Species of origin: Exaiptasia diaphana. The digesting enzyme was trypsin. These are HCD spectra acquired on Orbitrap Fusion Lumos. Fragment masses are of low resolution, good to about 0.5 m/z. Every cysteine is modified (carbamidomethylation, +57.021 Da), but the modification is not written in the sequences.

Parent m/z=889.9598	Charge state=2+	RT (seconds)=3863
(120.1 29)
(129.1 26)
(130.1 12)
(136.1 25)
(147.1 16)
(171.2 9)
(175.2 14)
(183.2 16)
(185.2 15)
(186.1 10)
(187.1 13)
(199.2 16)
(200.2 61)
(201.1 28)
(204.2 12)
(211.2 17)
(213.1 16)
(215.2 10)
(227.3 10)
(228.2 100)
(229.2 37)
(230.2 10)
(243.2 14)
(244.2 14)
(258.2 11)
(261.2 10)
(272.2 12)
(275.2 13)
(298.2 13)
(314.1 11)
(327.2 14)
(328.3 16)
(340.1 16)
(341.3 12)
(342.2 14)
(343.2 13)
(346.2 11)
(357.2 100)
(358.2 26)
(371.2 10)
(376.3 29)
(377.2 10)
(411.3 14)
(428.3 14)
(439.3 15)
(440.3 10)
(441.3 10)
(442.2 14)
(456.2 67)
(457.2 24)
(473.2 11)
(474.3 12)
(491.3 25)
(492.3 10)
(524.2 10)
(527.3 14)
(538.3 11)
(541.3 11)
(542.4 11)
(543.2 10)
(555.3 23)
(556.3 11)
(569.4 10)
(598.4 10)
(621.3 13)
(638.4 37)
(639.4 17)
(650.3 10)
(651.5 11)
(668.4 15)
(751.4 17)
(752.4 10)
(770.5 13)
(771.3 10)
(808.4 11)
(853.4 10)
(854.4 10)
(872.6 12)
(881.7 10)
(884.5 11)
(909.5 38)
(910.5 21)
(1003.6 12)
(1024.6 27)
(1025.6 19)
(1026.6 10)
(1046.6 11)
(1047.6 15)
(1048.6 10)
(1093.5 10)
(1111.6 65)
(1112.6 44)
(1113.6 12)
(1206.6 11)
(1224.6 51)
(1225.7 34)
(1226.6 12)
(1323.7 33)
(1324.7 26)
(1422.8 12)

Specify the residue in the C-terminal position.
Lysine [K].

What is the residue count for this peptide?
It has 17 residues.

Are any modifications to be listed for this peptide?
No, there is none to report.

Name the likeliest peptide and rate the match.
1. NLEVVLSDGTIFDTAGK (very strong, 99%)

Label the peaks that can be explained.
ion	m/z
Imm-F	120.1
y1-H2O	129.1
y1	147.1
y2-NH3	187.1
a2	200.2
y2	204.2
b2-NH3	211.2
b2	228.2
y3-NH3	258.2
y3	275.2
b3-NH3	340.1
b3	357.2
b3 M+1	358.2
y4	376.3
y4 M+1	377.2
a4	428.3
b4-NH3	439.3
b4	456.2
b4 M+1	457.2
y5-NH3	474.3
y5	491.3
y5 M+1	492.3
a5	527.3
b5-NH3	538.3
b5	555.3
y6-NH3	621.3
y6	638.4
y6 M+1	639.4
b6-NH3	651.5
b6	668.4
y7	751.4
y7 M+1	752.4
y9	909.5
y9 M+1	910.5
y10	1024.6
y10 M+1	1025.6
y11-H2O	1093.5
y11	1111.6
y11 M+1	1112.6
y12-H2O	1206.6
y12	1224.6
y12 M+1	1225.7
y13	1323.7
y13 M+1	1324.7
y14	1422.8

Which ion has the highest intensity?
Ion: b3. m/z: 357.2. Corresponds to the first 3 residues (NLE), charge 1+.

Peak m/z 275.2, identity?
The ion y3 gives the peak at m/z 275.2; it corresponds to the last 3 residues (AGK), charge 1+.